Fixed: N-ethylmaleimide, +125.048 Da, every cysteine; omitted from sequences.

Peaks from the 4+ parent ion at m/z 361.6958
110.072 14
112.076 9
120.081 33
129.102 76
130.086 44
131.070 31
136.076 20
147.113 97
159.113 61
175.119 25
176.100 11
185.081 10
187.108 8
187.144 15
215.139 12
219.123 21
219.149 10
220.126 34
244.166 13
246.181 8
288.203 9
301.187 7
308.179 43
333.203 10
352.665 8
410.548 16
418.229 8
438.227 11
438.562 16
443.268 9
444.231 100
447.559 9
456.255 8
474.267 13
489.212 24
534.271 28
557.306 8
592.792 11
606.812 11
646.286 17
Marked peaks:
y1	147.113
y4	418.229
y5	646.286
y10+++	410.548
y11+++	444.231
b2	215.139
y1-H2O	129.102
y1-NH3	130.086
a2	187.144
a3	244.166
int. GRIE	456.255
Top candidate: ITGRIEKCEAAK, strong
Modifications: only the fixed ones | Theoretical neutral mass: 1442.7551 Da | Share of listed intensity explained: 44% | Bonds covered: 5 of 11 | Taxon: Drosophila melanogaster | Neutral mass: 1442.754 Da

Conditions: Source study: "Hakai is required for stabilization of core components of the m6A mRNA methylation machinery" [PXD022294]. Source organism: Drosophila melanogaster. S2R+ cells depleted by dsRNA over 6 days, MG132 for 6 h before RIPA lysis; SILAC heavy/light lysates mixed 1:1, in-gel trypsin digestion, C18 StageTips; LC-MS/MS on Q Exactive Plus, MaxQuant quantification. Sample conditions: strain: S2R+; material: cells; genotype: control knockdown (lacZ dsRNA). Cleaved with trypsin. These are HCD spectra acquired on Q Exactive Plus.